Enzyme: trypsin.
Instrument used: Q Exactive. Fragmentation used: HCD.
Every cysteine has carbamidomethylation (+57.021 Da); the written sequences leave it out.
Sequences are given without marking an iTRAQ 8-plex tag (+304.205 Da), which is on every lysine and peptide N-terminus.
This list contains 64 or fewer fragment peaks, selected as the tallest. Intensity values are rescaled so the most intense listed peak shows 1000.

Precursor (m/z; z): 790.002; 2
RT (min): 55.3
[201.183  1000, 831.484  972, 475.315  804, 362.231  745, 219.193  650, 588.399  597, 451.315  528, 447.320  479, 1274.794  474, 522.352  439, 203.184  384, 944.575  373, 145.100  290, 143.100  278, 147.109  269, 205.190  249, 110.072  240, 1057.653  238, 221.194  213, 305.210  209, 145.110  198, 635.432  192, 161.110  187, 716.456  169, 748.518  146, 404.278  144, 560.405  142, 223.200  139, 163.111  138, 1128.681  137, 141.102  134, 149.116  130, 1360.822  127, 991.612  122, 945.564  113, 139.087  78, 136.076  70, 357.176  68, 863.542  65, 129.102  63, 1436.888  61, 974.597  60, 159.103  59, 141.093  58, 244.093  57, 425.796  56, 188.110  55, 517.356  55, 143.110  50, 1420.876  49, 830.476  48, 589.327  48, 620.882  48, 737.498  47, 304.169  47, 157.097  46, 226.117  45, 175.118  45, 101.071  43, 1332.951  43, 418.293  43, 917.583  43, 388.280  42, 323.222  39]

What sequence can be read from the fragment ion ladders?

The precursor ion at m/z 790.002 carries charge 2+, so its neutral mass is 1577.989 Da.

Starting from water plus a proton (19.018), the y series reads from the C-terminus:
y1 451.315: +432.297 = K(+304.21)
y2 522.352: +71.037 = A
y3 635.432: +113.080 = L/I
y4 748.518: +113.086 = L/I
y5 863.542: +115.024 = D
y6 991.612: +128.070 = Q
Subtracting the last y ion from MH+: 587.38 = unidentified residues

The b series goes from the N-terminus, and its starting value is a proton (1.007):
b1 362.231: +361.224 = G with the terminal +304.21
b2 475.315: +113.084 = L/I
b3 588.399: +113.084 = L/I
b4 716.456: +128.057 = Q
b5 831.484: +115.028 = D
b6 944.575: +113.091 = L/I
b7 1057.653: +113.078 = L/I
b8 1128.681: +71.028 = A
How far from the last b ion to MH+ minus water? 432.31 = K(+304.21)

GLIQDLIAK matches; calculated mass 1577.997 Da. Note that the steps do not separate L from I.

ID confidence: 99%
Peaks accounted for:
101.071 → Imm-Q
244.093 → int(QD)
305.210 → intact tag
357.176 → int(IQD)
362.231 → b1
447.320 → a2
451.315 → y1
475.315 → b2
522.352 → y2
560.405 → a3
588.399 → b3
635.432 → y3
716.456 → b4
748.518 → y4
831.484 → b5
863.542 → y5
944.575 → b6
991.612 → y6
1057.653 → b7
1128.681 → b8